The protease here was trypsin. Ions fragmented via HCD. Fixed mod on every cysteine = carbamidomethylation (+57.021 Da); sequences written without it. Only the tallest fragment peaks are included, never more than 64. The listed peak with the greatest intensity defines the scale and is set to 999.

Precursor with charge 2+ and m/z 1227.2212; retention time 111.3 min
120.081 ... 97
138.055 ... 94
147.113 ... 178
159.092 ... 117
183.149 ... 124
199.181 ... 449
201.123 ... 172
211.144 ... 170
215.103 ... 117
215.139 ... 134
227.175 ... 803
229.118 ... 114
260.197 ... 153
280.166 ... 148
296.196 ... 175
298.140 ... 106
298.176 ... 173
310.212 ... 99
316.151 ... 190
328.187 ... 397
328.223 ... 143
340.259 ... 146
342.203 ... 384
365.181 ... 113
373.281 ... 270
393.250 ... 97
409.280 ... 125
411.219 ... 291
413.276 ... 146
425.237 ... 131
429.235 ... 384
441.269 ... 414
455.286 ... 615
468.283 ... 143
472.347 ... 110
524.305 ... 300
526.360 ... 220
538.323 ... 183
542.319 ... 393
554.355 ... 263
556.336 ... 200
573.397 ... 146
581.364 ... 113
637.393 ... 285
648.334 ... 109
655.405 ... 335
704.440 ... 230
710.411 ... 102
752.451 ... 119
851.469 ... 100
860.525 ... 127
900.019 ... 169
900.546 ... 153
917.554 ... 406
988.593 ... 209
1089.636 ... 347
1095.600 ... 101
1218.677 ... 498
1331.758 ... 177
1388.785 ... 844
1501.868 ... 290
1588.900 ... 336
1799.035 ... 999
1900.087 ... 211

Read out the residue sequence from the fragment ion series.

With a charge of 2+, the precursor at m/z 1227.2212 amounts to 2452.428 Da as a neutral molecule.

In the y series, reading runs from the C-terminus and begins at water plus a proton (19.018):
y1 147.113: +128.095 = K
y2 260.197: +113.084 = L/I
y3 373.281: +113.084 = L/I
y4 472.347: +99.066 = V
y5 573.397: +101.050 = T
y6 704.440: +131.043 = M
y 860.525: +156.085 = a gap consistent with R, or G + V
y 917.554: +57.029 = G
y 988.593: +71.039 = A
y 1089.636: +101.043 = T
y 1218.677: +129.041 = E
y 1331.758: +113.081 = L/I
y 1388.785: +57.027 = G
y 1501.868: +113.083 = L/I
y 1588.900: +87.032 = S
y 1799.035: +210.135 = a gap consistent with L/I + P
y 1900.087: +101.052 = T
Last y ion to whole peptide (MH+): 553.35 = a gap that this step does not resolve

Start at 1.007 (a proton) and follow the b series from the N-terminus:
b2 227.175: +226.168 = a gap consistent with L/I + L/I
b3 340.259: +113.084 = L/I
b4 455.286: +115.027 = D
b5 554.355: +99.069 = V
b6 655.405: +101.050 = T
b7 752.451: +97.046 = P

Joining the ladders at b 752.451 and y 1588.900: 113.09 = L/I

Together the steps give (226.168 Da)LDVTPLSLGLETAG(156.085 Da)MTVLLK, with each open stretch written as its mass. L is written for L/I.

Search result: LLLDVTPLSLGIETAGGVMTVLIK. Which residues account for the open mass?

226.168: LL, 226.168 by calculation
156.085: GV, 156.090 by calculation
Calculated mass 2452.423 Da; observed 2452.428 Da.

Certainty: very high
Labelled peaks: 147.113: y1, 260.197: y2, 373.281: y3, 472.347: y4, 573.397: y5, 704.440: y6, 860.525: y8, 917.554: y9, 988.593: y10, 1089.636: y11, 1218.677: y12, 1331.758: y13, 1388.785: y14, 1501.868: y15, 1588.900: y16, 1799.035: y18, 900.019: y18++, 1900.087: y19, 227.175: b2, 340.259: b3, 455.286: b4, 554.355: b5, 655.405: b6, 752.451: b7, 637.393: b6-H2O, 199.181: a2, 526.360: a5, 183.149: int PL-CO, 201.123: int VT, 211.144: int PL, 215.103: int DV, 229.118: int LD, 280.166: int VTP-H2O, 298.140: int DVT-H2O, 298.176: int VTP, 316.151: int DVT, 328.187: int LDV, 342.203: int LLD, 429.235: int LDVT, 441.269: int LLDV, 468.283: int PLSLG, 581.364: int PLSLGI